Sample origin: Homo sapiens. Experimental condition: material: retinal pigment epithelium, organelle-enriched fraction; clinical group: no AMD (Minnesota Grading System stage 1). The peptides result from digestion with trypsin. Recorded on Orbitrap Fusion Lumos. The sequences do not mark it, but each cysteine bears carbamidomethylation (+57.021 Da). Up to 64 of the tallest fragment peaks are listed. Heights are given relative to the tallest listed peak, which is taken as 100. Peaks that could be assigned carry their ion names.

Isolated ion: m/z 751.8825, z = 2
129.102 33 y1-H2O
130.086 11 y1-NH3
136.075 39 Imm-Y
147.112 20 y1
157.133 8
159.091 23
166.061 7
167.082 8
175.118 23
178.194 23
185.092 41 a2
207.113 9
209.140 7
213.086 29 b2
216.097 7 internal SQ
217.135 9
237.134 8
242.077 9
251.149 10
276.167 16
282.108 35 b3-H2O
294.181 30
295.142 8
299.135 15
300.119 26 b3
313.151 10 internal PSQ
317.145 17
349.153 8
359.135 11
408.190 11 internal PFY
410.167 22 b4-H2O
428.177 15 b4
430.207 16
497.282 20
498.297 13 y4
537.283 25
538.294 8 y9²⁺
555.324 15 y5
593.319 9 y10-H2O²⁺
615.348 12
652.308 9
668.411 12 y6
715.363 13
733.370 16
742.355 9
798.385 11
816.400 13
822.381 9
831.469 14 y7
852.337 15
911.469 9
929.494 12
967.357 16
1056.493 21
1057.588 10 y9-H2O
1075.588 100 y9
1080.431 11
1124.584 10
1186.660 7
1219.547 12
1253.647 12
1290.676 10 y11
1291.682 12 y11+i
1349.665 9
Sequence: DPSQPFYLGHTIK
Match confidence: confident
Close rivals: nothing close
Mods: none
Mass error: -4.0 ppm
Bonds covered: 8 of 12
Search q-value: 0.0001
Source protein: C1GALT1-specific chaperone 1 (C1GALT1C1, Q96EU7)
Protein positions: 162-174
Order not shown by the fragments: D1-P2, P5-F6, H10-I12